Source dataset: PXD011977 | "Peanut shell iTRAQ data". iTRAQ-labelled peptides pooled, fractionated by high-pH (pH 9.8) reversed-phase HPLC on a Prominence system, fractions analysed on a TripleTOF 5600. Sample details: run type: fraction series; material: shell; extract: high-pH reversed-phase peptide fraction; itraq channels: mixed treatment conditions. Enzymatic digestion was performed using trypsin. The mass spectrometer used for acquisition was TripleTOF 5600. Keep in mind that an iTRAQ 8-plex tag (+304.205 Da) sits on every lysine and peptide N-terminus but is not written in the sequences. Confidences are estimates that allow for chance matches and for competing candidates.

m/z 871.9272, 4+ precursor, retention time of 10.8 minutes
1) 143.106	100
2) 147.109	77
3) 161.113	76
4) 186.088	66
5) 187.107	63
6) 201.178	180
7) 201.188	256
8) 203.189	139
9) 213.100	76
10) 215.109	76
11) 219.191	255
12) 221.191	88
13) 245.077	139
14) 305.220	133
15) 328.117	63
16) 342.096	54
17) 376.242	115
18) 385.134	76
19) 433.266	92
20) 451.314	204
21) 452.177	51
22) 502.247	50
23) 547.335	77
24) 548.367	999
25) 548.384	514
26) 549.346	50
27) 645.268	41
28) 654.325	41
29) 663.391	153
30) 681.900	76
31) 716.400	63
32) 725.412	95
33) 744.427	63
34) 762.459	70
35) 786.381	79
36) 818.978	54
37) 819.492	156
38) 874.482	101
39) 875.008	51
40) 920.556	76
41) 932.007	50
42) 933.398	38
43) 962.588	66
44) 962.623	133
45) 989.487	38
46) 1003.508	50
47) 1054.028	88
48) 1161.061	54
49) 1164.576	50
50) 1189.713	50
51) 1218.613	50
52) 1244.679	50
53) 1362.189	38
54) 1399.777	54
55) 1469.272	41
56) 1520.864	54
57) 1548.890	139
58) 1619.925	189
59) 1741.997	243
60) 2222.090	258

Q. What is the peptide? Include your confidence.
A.
1) AGPKPESSSVAQDDEDVDETGVDPK (prob. 0.99)

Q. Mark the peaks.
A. y(2) (548.367), b(16) (2222.090), y(1) (451.314), b(11) (1619.925), y(5) (819.492), y(3) (663.391), int DE (245.077), b(10) (1548.890), b(4) (962.623), b(1) (376.242), b(12)(2+) (874.482), b(9)(2+) (725.412), b(2) (433.266), b(15)(2+) (1054.028), b(8)(2+) (681.900), y(4) (762.459), b(9)-18(2+) (716.400), int SV (187.107), b(17)(2+) (1161.061), b(13)(2+) (932.007), y(8) (1164.576), b(18)(2+) (1218.613)

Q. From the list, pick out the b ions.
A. b1, b2, b4, b8, b9, b10, b11, b12, b13, b15, b16, b17 and b18.

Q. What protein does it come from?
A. NAC-A/B domain-containing protein (Ahy_A10g046983, A0A445B182), residues 149 to 173 (other genes whose proteins hold it: 1).

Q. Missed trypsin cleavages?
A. None present.

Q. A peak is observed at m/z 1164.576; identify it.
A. The peak at m/z 1164.576 is the ion y(8), which here means the last 8 residues (DETGVDPK), charge 1+.